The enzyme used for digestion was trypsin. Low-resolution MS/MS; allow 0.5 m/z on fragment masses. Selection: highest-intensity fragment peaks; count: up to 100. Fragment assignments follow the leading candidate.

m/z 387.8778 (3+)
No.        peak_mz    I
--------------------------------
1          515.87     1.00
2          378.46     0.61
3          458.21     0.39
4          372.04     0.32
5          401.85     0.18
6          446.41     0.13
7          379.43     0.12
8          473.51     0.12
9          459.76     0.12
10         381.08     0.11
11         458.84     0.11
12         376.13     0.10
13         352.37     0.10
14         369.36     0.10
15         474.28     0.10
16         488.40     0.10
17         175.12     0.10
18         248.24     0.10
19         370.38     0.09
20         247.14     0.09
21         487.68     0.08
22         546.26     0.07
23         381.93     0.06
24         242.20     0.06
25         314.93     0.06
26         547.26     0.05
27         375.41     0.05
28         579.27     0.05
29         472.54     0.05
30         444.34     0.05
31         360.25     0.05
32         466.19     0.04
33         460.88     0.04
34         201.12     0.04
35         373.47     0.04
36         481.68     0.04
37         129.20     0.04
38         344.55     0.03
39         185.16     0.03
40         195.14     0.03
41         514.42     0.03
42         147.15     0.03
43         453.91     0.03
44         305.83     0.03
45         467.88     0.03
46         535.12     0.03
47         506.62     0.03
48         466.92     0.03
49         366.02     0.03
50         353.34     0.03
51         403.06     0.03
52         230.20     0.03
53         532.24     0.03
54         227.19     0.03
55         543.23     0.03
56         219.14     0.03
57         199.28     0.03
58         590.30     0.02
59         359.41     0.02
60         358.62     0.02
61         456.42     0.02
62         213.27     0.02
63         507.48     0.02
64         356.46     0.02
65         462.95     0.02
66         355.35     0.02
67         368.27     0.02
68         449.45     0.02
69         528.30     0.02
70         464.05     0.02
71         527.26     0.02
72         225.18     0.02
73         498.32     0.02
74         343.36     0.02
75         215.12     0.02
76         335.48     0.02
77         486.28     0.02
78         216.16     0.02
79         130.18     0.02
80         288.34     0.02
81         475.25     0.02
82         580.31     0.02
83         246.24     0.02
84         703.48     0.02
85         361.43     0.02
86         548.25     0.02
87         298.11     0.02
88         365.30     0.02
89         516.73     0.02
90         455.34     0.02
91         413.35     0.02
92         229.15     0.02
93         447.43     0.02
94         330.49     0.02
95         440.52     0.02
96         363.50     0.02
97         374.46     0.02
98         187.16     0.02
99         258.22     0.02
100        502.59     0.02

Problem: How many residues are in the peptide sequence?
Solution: It contains 10 residues.

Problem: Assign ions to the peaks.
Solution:
mz,ion
515.87,y9++
458.21,y8++ or b8++
401.85,y7++
352.37,y6++
248.24,y2
247.14,b2
147.15,y1

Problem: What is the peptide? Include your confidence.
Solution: MDIVTKPETK (99%)

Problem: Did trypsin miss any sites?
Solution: No, none.

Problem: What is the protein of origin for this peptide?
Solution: Transcription factor A, mitochondrial (CGI_10017656, K1QVZ2), residues 158 to 167; number of other genes with the same peptide: 1.

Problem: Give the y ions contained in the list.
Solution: y1, y2, y6, y7 and y9.